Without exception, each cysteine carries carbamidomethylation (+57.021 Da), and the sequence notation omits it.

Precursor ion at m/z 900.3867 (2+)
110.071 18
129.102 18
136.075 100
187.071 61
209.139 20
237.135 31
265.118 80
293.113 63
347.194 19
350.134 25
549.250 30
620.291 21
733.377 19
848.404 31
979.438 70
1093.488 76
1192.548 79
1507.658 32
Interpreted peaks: 129.102 (y_1-H2O) | 136.075 (imm Y) | 187.071 (int(EG)) | 265.118 (a_2) | 293.113 (b_2) | 347.194 (y_3) | 350.134 (b_3) | 549.250 (y_5) | 620.291 (y_6) | 733.377 (y_7) | 848.404 (y_8) | 979.438 (y_9) | 1093.488 (y_10) | 1192.548 (y_11) | 1507.658 (y_14)
Assignment: YEGEEVNMDLASDEAK - 99%
Chemical formula: C74H114N18O32S
Calculated mass: 1798.7567 Da
Precursor mass error: +1.2 ppm
Bonds covered: 10 of 15
Protein match: Annexin (p34, A0A3Q7GMD9)
Residues: 158-173
Organism: Solanum lycopersicum
Neutral mass: 1798.759 Da
Stretches of unproven order: Y1-E2, S12-D13, E14-K16

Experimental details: The sample derives from Solanum lycopersicum. Sample details: strain: Micro-Tom; material: stamens from 10 mm floral buds. The peptides result from digestion with trypsin. Spectra from Q Exactive.